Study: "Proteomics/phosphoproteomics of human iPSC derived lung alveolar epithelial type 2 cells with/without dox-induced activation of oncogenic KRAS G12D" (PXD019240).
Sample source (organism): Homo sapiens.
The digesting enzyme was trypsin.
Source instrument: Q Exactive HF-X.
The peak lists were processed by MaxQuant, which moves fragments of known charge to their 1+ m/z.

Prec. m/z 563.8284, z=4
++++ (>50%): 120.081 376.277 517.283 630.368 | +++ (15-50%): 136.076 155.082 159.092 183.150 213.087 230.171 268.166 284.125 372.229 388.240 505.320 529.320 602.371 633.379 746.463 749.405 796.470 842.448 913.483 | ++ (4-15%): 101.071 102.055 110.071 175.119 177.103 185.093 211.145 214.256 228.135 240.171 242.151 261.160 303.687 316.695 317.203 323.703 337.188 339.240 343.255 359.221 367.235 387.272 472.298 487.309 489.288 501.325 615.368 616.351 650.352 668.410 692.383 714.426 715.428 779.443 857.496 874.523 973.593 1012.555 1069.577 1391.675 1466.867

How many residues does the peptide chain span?
17 residues long.

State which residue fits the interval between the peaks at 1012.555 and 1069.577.
Between the peaks lies a gap of 57.022, matching glycine (G), for which the residue mass is 57.021.

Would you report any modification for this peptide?
Yes: a TMT 6/10/11-plex tag on the N-terminus and a TMT 6/10/11-plex tag on K17.

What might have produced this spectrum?
(+229.16)-SAELPDAVGPIVQLQEK(+229.16) - very high, 99%

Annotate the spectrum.
101.071 imm Q | 102.055 imm E | 155.082 internal-GP | 183.150 internal-LP-CO | 185.093 internal-PD-CO | 211.145 internal-LP | 213.087 internal-PD | 228.135 internal-VQ | 230.171 tag ion | 242.151 internal-QL | 268.166 internal-GPI | 284.125 internal-PDA | 317.203 b1+ | 367.235 internal-VGPI | 376.277 y1+ | 388.240 b2+ | 487.309 y2-H2O+ | 489.288 a3+ | 505.320 y2+ | 517.283 b3+ | 602.371 a4+ | 615.368 y3-H2O+ | 616.351 y3-NH3+ | 630.368 b4+ | 633.379 y3+ | 746.463 y4+ | 842.448 b6+ | 857.496 y5-NH3+ | 874.523 y5+ | 913.483 b7+ | 973.593 y6+ | 1012.555 b8+ | 1069.577 b9+

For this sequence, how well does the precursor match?
Since the calculated m/z is 563.8280, the error works out to +0.7 ppm.

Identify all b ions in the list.
b1, b2, b3, b4, b6, b7, b8 and b9.